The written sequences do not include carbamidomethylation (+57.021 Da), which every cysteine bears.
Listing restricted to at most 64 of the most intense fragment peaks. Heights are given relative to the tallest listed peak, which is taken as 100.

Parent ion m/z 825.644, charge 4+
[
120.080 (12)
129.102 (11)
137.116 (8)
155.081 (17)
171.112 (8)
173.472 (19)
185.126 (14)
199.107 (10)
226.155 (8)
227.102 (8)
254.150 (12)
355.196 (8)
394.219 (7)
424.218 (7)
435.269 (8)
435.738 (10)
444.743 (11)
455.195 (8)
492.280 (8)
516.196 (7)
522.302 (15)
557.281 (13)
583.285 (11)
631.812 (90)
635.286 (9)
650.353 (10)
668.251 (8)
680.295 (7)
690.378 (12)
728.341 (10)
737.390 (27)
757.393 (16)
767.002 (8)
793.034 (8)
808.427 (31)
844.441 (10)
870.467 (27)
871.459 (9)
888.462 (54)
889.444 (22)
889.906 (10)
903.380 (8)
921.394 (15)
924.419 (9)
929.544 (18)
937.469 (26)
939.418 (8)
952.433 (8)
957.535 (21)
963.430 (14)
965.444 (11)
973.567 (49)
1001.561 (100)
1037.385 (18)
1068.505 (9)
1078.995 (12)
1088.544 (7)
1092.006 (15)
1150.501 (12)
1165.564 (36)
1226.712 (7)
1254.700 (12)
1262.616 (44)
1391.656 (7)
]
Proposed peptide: TPPR[Label:13C(6)15N(4)]DLPTIPGVTS[Phospho]PSSDEPPMEASQSHLR[Label:13C(6)15N(4)]
Confidence: 65%
Other possibilities: TPPR[Label:13C(6)15N(4)]DLPTIPGVTSPS[Phospho]SDEPPMEASQSHLR[Label:13C(6)15N(4)] (15%); TPPR[Label:13C(6)15N(4)]DLPTIPGVTSPSS[Phospho]DEPPMEASQSHLR[Label:13C(6)15N(4)] (10%); TPPR[Label:13C(6)15N(4)]DLPTIPGVT[Phospho]SPSSDEPPMEASQSHLR[Label:13C(6)15N(4)] (5%)
Same sequence; the site is what is uncertain.
Protein: Eukaryotic translation initiation factor 4E-binding protein 1 (EIF4EBP1, Q13541)
Peak assignments for the leading candidate: int. PG at 155.081; a2+ at 171.112; y1+ at 185.126; b2+ at 199.107; int. EP at 227.102; int. PGV at 254.150; int. PGVT at 355.196; b7++ at 394.219; y3+ at 435.269; b8-H2O++ at 435.738; b8++ at 444.743; int. EPPM at 455.195; b9-H2O++ at 492.280; int. PSSDE at 516.196; y4+ at 522.302; y10++ at 583.285; y11++ at 631.812; y5+ at 650.353; b6+ at 690.378; y6+ at 737.390; y21+++ at 767.002; y7+ at 808.427; b8-H2O+ at 870.467; b8-NH3+ at 871.459; y8+ at 937.469; a9+ at 973.567; b9+ at 1001.561; y9+ at 1068.505; y10+ at 1165.564; a12+ at 1226.712; b12+ at 1254.700; y11+ at 1262.616; y12+ at 1391.656

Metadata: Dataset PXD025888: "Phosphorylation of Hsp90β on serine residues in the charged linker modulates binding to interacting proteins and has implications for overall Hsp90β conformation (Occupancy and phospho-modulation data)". organism=Homo sapiens. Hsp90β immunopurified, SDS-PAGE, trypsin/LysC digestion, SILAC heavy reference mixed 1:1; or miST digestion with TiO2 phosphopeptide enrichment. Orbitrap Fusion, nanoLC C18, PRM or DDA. MS instrument: Orbitrap Fusion.